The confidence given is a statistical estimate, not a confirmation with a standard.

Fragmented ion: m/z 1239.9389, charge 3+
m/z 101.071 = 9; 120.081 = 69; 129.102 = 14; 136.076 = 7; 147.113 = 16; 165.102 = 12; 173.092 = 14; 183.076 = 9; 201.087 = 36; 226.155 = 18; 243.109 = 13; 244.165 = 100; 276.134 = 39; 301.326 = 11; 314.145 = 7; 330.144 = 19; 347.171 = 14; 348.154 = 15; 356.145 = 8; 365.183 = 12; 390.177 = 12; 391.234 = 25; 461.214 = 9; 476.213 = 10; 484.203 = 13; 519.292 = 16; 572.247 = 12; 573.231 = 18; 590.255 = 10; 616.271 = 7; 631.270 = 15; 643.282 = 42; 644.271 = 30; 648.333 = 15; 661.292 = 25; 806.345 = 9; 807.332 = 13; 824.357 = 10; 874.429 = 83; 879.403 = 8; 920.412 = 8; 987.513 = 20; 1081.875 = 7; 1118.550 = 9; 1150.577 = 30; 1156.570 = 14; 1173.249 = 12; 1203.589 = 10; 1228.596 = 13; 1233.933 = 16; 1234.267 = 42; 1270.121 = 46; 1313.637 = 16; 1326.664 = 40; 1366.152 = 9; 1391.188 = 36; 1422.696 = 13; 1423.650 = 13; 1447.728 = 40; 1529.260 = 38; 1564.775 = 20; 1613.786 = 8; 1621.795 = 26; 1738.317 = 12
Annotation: y1 (147.113) | y2 (244.165) | y3 (391.234) | y4 (519.292) | y5 (648.333) | y7 (874.429) | y8 (987.513) | y9 (1150.577) | y10 (1313.637) | y14^2+ (879.403) | y19^2+ (1156.570) | y22^2+ (1270.121) | y23^2+ (1326.664) | y24^2+ (1391.188) | y25^2+ (1447.728) | y26^2+ (1529.260) | y27^2+ (1564.775) | y28^2+ (1621.795) | y30^3+ (1173.249) | b2 (201.087) | b3 (348.154) | b4 (476.213) | b5 (590.255) | b6 (661.292) | b7 (824.357) | b24^2+ (1366.152) | b25^2+ (1422.696) | y1-H2O (129.102) | y2-H2O (226.155) | b2-H2O (183.076) | b3-H2O (330.144) | b5-H2O (572.247) | b5-NH3 (573.231) | b6-H2O (643.282) | b6-NH3 (644.271) | b7-H2O (806.345) | b7-NH3 (807.332) | b8-NH3 (920.412) | a2 (173.092) | parent-H2O^3+ (1233.933) | parent-NH3^3+ (1234.267) | QN internal (243.109) | FQ internal (276.134) | QNA internal (314.145) | AFQ internal (347.171) | PEE internal (356.145) | FQN internal (390.177) | AFQN internal (461.214) | PEEQ internal (484.203) | PEEQF internal (631.270) | imm Q (101.071) | imm F (120.081) | imm Y (136.076)
Shortlist:
1. EAFQNAYLELGGLGERVLGFCHYYLPEEQFPK	secure, 99%
PTMs: none; Precursor mass error: -0.7 ppm; Share of listed intensity explained: 91%; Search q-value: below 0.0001; Precursor neutral mass: 3716.795 Da; Residues the ladder does not order: E1-A2, G11-L13, G14-L18, G19-H22, P26-E27

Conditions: Source species: Mus musculus. Conditions of this sample: strain: C57BL/10J; extract: SDS lysate, MED FASP LysC and trypsin digest. Proteins were proteolysed with trypsin. Measured on Q Exactive HF (HCD).